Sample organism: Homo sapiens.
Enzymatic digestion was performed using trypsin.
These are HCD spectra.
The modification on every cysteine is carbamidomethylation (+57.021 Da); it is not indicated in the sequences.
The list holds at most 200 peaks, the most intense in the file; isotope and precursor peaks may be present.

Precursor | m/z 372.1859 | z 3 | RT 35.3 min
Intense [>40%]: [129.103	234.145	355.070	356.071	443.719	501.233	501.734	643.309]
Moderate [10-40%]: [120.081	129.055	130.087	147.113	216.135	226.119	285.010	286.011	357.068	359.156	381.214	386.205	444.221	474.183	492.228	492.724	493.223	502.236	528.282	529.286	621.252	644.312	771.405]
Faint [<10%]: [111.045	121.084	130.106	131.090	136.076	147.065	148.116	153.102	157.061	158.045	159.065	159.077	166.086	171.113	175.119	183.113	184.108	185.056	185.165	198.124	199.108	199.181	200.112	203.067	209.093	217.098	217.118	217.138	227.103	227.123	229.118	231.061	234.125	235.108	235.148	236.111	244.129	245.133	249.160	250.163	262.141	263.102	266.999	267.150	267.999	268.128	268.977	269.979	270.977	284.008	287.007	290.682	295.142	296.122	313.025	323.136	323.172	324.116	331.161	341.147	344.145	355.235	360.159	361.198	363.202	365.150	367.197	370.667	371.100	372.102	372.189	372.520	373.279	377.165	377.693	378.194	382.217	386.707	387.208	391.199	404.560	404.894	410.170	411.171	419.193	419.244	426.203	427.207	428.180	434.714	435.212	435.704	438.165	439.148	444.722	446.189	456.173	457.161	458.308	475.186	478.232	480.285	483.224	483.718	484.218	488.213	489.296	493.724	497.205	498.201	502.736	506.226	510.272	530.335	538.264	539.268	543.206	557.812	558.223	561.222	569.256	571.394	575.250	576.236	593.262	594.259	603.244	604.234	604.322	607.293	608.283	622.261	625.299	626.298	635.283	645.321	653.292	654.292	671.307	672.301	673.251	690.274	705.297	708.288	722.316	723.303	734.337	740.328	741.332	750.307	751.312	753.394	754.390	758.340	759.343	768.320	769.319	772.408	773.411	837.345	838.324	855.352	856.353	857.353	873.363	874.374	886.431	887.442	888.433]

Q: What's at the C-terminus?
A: Lysine, symbol K.

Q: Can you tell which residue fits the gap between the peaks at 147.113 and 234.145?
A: Here the gap is 87.032, a match for serine (S) with its residue mass of 87.032.

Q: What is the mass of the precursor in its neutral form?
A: A neutral mass of 1113.536 Da follows from (m/z − 1.00728) × 3.

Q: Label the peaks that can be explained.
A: 147.11: y1; 234.15: y2; 381.21: y3; 528.28: y4; 643.31: y5; 771.41: y6; 386.21: y6++; 886.43: y7; 443.72: y7++; 501.23: y8++; 229.12: b2; 344.15: b3; 734.34: b6; 129.10: y1-H2O; 130.09: y1-NH3; 216.14: y2-H2O; 217.12: y2-NH3; 363.20: y3-H2O; 510.27: y4-H2O; 625.30: y5-H2O; 753.39: y6-H2O; 377.69: y6-NH3++; 434.71: y7-H2O++; 492.23: y8-H2O++; 492.72: y8-NH3++; 569.26: b5-H2O; 359.16: b6-NH3++; 372.19: precursor+++; 203.07: int DD-CO; 217.10: int FS-H2O; 231.06: int DD; 235.11: int FS; 244.13: int DK; 263.10: int DF; 267.15: int FF-CO; 295.14: int FF; 391.20: int KDF; 410.17: int DFF; 474.18: int DDKD; 497.21: int DFFS; 506.23: int DKDF; 538.26: int KDFF; 120.08: immonium F; 121.08: immonium F iso1; 130.11: y1-H2O iso1; 131.09: y1-NH3 iso1; 148.12: y1 iso1; 217.14: y2-H2O iso1; 235.15: y2 iso1; 236.11: int FS iso1; 245.13: int DK iso1; 372.52: precursor+++ iso1; 378.19: y6-NH3++ iso1; 382.22: y3 iso1; 386.71: y6++ iso1; 387.21: y6++ iso2; 411.17: int DFF iso1; 444.22: y7++ iso1; 444.72: y7++ iso2; 475.19: int DDKD iso1; 493.22: y8-NH3++ iso1; 493.72: y8-NH3++ iso2; 501.73: y8++ iso1; 502.24: y8++ iso2; 502.74: y8++ iso3; 529.29: y4 iso1; 539.27: int KDFF iso1; 626.30: y5-H2O iso1; 644.31: y5 iso1; 645.32: y5 iso2; 772.41: y6 iso1; 773.41: y6 iso2; 887.44: y7 iso1

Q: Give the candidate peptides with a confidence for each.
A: LDDKDFFSK
Confidence: 99%

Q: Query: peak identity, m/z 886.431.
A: It is y7 at m/z 886.431: the last 7 residues (DKDFFSK), charge 1+.